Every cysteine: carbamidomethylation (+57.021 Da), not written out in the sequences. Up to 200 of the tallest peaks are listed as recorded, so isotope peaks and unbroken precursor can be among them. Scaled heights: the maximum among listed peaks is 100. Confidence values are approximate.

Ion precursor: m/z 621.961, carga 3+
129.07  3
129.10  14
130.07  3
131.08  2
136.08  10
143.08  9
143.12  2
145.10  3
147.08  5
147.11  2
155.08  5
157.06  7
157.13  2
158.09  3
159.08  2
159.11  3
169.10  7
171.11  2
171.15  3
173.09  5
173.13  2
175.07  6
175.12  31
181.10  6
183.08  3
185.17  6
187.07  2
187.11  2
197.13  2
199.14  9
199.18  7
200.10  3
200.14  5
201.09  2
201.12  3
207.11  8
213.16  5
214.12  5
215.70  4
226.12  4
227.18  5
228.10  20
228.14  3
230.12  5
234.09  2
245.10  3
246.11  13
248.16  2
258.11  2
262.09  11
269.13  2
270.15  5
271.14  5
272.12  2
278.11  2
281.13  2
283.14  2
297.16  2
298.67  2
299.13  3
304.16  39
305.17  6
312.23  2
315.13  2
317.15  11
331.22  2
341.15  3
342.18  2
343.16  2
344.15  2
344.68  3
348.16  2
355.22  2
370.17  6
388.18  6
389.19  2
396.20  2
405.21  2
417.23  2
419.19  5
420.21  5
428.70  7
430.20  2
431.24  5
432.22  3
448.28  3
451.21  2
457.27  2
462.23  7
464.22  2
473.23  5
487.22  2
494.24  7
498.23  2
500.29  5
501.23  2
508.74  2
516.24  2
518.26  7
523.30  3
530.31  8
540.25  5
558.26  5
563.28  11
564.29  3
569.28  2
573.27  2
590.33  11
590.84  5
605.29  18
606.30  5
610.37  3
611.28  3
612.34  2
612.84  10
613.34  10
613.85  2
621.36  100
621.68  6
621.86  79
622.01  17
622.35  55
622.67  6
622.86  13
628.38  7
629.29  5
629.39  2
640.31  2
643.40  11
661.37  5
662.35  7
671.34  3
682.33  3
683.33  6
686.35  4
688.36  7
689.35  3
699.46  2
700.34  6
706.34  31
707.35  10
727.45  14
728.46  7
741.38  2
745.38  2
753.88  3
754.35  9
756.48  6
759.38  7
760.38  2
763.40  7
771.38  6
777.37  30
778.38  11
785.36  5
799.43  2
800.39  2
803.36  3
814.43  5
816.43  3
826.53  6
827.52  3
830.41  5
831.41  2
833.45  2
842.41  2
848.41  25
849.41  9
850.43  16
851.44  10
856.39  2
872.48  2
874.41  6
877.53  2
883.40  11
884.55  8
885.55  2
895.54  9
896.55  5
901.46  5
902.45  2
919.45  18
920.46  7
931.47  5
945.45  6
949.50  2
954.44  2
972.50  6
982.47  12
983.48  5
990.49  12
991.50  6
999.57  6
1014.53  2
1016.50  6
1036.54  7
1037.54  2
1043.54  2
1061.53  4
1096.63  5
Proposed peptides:
1. SSAAAGAADTAAAAATSVDER (99%)
Modifications: none
Theoretical neutral mass: 1862.8606 Da
Matched intensity: 29%
Backbone bonds with an ion: 16 of 20
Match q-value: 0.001
Taxon: Frankia alni
Observed mass: 1862.861 Da
Order taken from the database: G6-A7, A8-T10
Identified fragments:
a(2): 147.08
b(2)-18: 157.06
y(1)-17: 158.09
b(2): 175.07
y(1): 175.12
internal AAG: 200.10
internal AAA: 214.12
b(3)-18: 228.10
internal SAA: 230.12
b(3): 246.11
internal AAD: 258.11
internal AAAG: 271.14
b(4)-18: 299.13
y(2): 304.16
y(2) 13C: 305.17
internal GAAD: 315.13
b(4): 317.15
internal VDE: 344.15
b(5)-18: 370.17
b(5): 388.18
y(7)(2+): 389.19
y(3): 419.19
b(7)-18: 498.23
y(4)-17: 501.23
b(7): 516.24
y(4): 518.26
y(12)-17(2+): 573.27
y(5): 605.29
y(5) 13C: 606.30
y(6): 706.34
y(6) 13C: 707.35
y(7): 777.37
y(7) 13C: 778.38
b(10)-18: 785.36
b(10): 803.36
y(8)-18: 830.41
y(8)-18 13C: 831.41
y(8): 848.41
y(8) 13C: 849.41
b(11)-18: 856.39
y(9): 919.45
y(10): 990.49
y(11): 1061.53

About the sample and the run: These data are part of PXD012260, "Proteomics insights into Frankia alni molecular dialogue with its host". Sample organism: Frankia alni ACN14a. The proteins underwent trypsin digestion. Acquisition instrument: Q Exactive.